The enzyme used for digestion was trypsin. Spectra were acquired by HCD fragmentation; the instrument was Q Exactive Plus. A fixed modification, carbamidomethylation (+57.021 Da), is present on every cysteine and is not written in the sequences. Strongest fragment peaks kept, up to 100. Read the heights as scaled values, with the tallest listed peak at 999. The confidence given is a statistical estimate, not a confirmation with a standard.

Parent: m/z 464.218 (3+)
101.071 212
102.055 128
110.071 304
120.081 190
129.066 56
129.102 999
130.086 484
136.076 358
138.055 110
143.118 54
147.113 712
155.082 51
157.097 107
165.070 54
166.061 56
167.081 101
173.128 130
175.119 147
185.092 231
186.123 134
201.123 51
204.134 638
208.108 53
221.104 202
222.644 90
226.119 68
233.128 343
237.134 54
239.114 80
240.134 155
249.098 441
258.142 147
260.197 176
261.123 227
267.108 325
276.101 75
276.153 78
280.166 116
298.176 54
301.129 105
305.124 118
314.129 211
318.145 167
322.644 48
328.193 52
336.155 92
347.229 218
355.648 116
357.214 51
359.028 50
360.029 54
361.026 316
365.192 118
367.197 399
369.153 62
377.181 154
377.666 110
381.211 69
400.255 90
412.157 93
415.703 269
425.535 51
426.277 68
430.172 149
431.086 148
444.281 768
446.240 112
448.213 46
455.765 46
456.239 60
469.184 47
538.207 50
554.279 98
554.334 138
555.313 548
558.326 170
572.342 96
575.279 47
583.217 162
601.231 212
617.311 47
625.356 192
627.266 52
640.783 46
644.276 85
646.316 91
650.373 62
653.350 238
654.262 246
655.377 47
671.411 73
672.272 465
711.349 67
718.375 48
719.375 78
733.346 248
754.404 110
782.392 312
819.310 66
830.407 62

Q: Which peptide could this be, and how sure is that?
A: EHYGNAM[+15.9949]QPSIK (99%)

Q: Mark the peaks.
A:
immonium Q	101.071
a1	102.055
immonium H	110.071
y1-H2O	129.102
y1-NH3	130.086
immonium Y	136.076
y1	147.113
y4²⁺	222.644
a2	239.114
b2-H2O	249.098
y2	260.197
b2	267.108
internal PSI-H2O	280.166
internal PSI	298.176
y3	347.229
b3-H2O	412.157
b3	430.172
y4	444.281
b4-H2O	469.184
y5-H2O	554.334
y5-NH3	555.313
y5	572.342
b5	601.231
a6	644.276
b6-H2O	654.262
y6-CH4SO	655.377
b6	672.272
y6	719.375
b7	819.310

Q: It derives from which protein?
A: Phytanoyl-CoA hydroxylase-interacting protein-like (Phyhipl, Q8BGT8), residues 199 to 210.

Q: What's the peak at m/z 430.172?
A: m/z 430.172 is due to b3, that is, the first 3 residues (EHY), charge 1+.